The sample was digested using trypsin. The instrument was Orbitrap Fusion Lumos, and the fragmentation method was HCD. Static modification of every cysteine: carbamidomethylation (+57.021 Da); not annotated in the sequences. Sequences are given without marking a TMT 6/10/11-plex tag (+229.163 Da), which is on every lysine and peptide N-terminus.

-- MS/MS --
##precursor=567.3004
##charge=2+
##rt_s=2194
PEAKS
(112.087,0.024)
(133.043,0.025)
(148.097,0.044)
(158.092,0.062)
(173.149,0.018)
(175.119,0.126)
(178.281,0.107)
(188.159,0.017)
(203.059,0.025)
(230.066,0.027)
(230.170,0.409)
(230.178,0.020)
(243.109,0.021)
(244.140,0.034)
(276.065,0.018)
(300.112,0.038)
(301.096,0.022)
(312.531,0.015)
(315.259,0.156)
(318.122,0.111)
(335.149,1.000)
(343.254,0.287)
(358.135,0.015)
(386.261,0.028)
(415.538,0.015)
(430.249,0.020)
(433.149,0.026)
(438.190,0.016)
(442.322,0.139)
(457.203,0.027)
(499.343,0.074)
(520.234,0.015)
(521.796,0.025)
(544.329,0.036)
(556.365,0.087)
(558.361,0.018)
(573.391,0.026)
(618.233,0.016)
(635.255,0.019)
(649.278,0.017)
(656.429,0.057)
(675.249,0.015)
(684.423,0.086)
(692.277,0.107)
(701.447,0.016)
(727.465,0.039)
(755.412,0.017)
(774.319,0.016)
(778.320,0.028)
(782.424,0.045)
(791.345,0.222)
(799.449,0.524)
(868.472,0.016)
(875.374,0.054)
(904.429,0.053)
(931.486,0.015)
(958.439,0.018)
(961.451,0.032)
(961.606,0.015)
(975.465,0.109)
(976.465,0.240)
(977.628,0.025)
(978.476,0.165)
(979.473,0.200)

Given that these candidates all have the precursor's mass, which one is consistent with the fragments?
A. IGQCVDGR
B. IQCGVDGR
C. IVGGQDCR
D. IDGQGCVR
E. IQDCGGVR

Option C. Series b and y, matched ions: 3 for A, 3 for B, 11 for C, 3 for D and 3 for E.

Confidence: confident
Fragment matches: 175.119 is y1, 335.149 is y2, 635.255 is y5, 692.277 is y6, 791.345 is y7, 343.254 is b1, 442.322 is b2, 499.343 is b3, 556.365 is b4, 684.423 is b5, 799.449 is b6, 158.092 is y1-NH3, 318.122 is y2-NH3, 433.149 is y3-NH3, 618.233 is y5-NH3, 675.249 is y6-NH3, 774.319 is y7-NH3, 782.424 is b6-NH3, 315.259 is a1, 656.429 is a5, 243.109 is internal GGQ, 276.065 is internal DC, 358.135 is internal GGQD, 112.087 is imm. R-NH3, 133.043 is imm. C(cam), 230.170 is tag ion